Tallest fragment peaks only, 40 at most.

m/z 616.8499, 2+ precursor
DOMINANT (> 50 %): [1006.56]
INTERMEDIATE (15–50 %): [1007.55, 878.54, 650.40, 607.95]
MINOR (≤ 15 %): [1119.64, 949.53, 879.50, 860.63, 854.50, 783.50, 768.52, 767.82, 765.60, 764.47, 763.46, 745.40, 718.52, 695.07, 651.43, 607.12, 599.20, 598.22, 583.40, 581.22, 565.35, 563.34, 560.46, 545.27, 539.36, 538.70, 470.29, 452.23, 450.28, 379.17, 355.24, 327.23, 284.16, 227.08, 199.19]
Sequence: LLGADLSLATMK 99%
Calculated mass: 1231.6846 Da | Precursor error: +0.5 ppm | Intensity explained: 87% | Cleavages seen: 9 of 11 | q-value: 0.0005 | Precursor neutral mass: 1231.685 Da | Order not fixed by the main ion series: T10-K12
Assignments: [(379.17, "y3"), (450.28, "y4"), (563.34, "y5"), (650.40, "y6"), (763.46, "y7"), (878.54, "y8"), (949.53, "y9"), (1006.56, "y10"), (1119.64, "y11"), (560.46, "y11(2+)"), (227.08, "b2"), (284.16, "b3"), (355.24, "b4"), (470.29, "b5"), (583.40, "b6"), (783.50, "b8"), (854.50, "b9"), (545.27, "y5-H2O"), (745.40, "y7-H2O"), (860.63, "y8-H2O"), (452.23, "b5-H2O"), (565.35, "b6-H2O"), (199.19, "a2"), (327.23, "a4"), (607.95, "precursor-H2O(2+)"), (651.43, "y6 13C"), (764.47, "y7 13C"), (879.50, "y8 13C"), (1007.55, "y10 13C")]

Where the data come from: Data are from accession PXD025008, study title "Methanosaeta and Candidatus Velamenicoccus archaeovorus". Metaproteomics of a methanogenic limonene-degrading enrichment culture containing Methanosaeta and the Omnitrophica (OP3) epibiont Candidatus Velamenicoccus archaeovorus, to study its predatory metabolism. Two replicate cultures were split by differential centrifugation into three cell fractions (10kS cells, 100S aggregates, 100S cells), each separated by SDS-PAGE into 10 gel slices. Sample conditions: run type: fraction series; organism: Methanosaeta and Candidatus Velamenicoccus archaeovorus (enrichment culture); material: cells; medium: methanogenic medium with limonene as carbon source; fraction: gel slice 02. Proteolysis: trypsin. Mass spectrometer LTQ Orbitrap Velos, fragmentation CID. Expect fragment mass errors of up to 0.5 m/z.